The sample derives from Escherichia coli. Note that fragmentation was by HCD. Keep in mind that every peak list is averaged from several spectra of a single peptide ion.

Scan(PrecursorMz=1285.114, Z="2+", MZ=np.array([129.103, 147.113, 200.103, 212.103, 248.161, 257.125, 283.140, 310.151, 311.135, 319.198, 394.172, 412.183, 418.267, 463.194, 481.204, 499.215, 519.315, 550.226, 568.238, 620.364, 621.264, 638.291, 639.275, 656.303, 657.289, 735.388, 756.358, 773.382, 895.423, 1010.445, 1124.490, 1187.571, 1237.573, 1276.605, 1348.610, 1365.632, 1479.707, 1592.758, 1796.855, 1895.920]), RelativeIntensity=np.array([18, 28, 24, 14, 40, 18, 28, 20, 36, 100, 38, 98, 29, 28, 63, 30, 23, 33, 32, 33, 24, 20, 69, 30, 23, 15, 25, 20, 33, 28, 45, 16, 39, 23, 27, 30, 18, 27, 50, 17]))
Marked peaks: y3 = 319.198 | b5-NH3 = 412.183 | y16 = 1796.855 | y10 = 1124.490 | y2 = 248.161 | y11 = 1237.573 | b4-NH3 = 311.135 | y6 = 620.364 | y8 = 895.423 | b8-H2O = 656.303 | y12 = 1365.632 | b6-NH3 = 499.215 | y4 = 418.267 | y1 = 147.113 | y9 = 1010.445 | y14 = 1592.758 | y12-NH3 = 1348.610 | b9-NH3 = 756.358 | b2 = 200.103 | y5 = 519.315 | prec-NH3^2 = 1276.605 | b8-NH3 = 657.289 | b4-H2O = 310.151 | b9 = 773.382 | b3 = 257.125 | y1-H2O = 129.103 | y17 = 1895.920 | b13-NH3 = 1187.571 | y7 = 735.388
Sequences that fit: {"QAGATSSAVGFNIQLNDC[+57.0215]DTTVATK": "secure"}
Share of listed intensity explained: 72%
Bonds covered: 17 of 24